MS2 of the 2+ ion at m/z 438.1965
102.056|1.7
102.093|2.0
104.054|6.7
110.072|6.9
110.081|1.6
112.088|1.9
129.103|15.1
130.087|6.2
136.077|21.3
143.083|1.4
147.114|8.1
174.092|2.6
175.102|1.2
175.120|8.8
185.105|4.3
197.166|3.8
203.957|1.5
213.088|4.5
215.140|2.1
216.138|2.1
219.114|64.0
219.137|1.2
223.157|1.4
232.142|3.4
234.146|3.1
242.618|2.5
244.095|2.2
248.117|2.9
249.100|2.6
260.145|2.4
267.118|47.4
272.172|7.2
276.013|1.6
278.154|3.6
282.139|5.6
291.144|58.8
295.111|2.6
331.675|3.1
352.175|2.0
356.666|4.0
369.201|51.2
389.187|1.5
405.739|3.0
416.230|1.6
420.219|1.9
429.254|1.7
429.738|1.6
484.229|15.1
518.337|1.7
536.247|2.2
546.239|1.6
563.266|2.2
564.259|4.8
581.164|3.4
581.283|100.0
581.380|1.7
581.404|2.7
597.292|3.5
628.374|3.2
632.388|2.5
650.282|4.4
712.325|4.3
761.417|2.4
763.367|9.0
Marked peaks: 175.120 y1, 232.142 y2, 369.201 y3, 484.229 y4, 242.618 y4++, 581.283 y5, 291.144 y5++, 712.325 y6, 356.666 y6++, 295.111 b2, 352.175 y3-NH3, 564.259 y5-NH3, 282.139 y5-H2O++, 267.118 a2, 213.088 internal PD, 104.054 M immonium, 110.072 H immonium, 112.088 R-NH3 immonium, 136.077 Y immonium
Top candidate: YMPDHGR, 99%
PTMs: none; Calculated monoisotopic mass: 874.3756 Da; Precursor error: +3.3 ppm; Matched intensity: 64%; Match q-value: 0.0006; Neutral mass: 874.378 Da; Residues the ladder does not order: none

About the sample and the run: Recorded for this sample: material: cells; genotype: wild type; treatment: electron donor: ethanol; dose: 20 mM; medium: sulfate basal medium with cobalt and vitamin B12; time: mid-exponential phase. The digesting enzyme was trypsin. Peptides were fragmented with HCD and the spectra were recorded on Orbitrap Exploris 480.